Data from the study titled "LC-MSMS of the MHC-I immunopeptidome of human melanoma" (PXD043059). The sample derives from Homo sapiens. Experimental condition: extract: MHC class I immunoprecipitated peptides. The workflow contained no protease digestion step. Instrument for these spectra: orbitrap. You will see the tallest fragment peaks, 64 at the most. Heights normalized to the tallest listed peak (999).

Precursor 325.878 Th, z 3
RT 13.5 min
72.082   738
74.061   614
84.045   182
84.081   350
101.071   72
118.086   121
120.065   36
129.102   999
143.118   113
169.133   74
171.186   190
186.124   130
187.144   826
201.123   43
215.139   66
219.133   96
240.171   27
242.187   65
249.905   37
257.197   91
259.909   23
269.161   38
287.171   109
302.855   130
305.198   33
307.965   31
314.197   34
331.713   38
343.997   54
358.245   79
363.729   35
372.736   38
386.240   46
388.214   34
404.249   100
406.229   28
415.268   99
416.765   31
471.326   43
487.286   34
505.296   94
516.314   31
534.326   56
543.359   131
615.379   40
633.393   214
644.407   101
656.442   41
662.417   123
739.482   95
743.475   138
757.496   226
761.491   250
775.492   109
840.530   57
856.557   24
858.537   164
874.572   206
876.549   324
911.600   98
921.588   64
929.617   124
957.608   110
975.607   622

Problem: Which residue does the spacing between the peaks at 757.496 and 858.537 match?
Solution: Here the gap is 101.041, a match for threonine (T) with its residue mass of 101.048.

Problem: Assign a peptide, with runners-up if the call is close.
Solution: TLKKTGKTV
Reliability: 99%

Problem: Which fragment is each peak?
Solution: 72.082 immonium V | 74.061 a1 | 84.081 immonium K-17 | 118.086 y1 | 186.124 GK internal | 187.144 a2 | 201.123 y2-18 | 215.139 b2 | 219.133 y2 | 242.187 LK internal | 257.197 KK internal | 269.161 KTG-18 internal | 287.171 KTG internal | 358.245 KKT internal | 372.736 y7-17^2 | 386.240 y4-18 | 404.249 y4 | 415.268 KKTG internal | 471.326 b4 | 487.286 y5-18 | 505.296 y5 | 615.379 y6-18 | 633.393 y6 | 739.482 b7-18 | 743.475 y7-18 | 757.496 b7 | 761.491 y7 | 840.530 b8-18 | 856.557 y8-18 | 858.537 b8 | 874.572 y8

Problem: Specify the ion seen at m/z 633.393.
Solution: At m/z 633.393 the ion is y6, which denotes the last 6 residues (KTGKTV), charge 1+.

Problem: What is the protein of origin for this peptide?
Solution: Copper transport protein ATOX1 (ATOX1, O00244), residues 54 to 62.

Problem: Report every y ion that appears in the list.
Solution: y1, y2, y4, y5, y6, y7 and y8.